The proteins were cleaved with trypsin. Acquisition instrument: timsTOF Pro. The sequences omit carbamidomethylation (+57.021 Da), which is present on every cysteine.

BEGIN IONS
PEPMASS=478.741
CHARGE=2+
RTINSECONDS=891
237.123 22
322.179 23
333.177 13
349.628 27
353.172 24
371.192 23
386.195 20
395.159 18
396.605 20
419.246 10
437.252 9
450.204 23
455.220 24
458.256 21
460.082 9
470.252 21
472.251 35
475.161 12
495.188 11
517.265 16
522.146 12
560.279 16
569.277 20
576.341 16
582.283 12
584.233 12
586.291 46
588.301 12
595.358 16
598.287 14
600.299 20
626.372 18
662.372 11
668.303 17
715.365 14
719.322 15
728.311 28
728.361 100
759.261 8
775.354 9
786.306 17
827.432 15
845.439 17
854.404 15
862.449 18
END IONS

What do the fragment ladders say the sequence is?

Precursor: m/z 478.741; charge: 2+; neutral mass: 955.467 Da.

Series: y; read from: C-terminus; start: water plus a proton (19.018):
y? 472.251: +453.233 = an unread stretch
y? 586.291: +114.040 = N
y? 728.361: +142.070 = perhaps A + A
y? 827.432: +99.071 = V
Whole peptide (MH+) minus the last y ion: 129.04 = E

Start at 1.007 (a proton) and follow the b series from the N-terminus:
b? 371.192: +370.185 = an unread stretch
b? 582.283: +211.091 = a gap that could be N + P
Final b -> MH+ less water: 356.18 = an unread stretch

Given the precursor mass, the b ion at 582.283 and the y ion at 472.251 break bonds that are 97.05 apart: P

Together the steps give EV(142.070 Da)NP(356.18 Da), with each open stretch written as its mass.

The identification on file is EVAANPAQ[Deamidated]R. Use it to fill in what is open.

- AA: calculated 142.074, observed 142.070
- AQ[Deamidated]R: calculated 356.181, observed 356.18
The peptide's calculated mass is 955.472 Da.

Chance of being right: 95%
Fragment assignments:
| m/z | ion |
|---|---|
| 371.192 | b4 |
| 455.220 | y4-NH3 |
| 472.251 | y4 |
| 569.277 | y5-NH3 |
| 582.283 | b6 |
| 586.291 | y5 |
| 728.361 | y7 |
| 827.432 | y8 |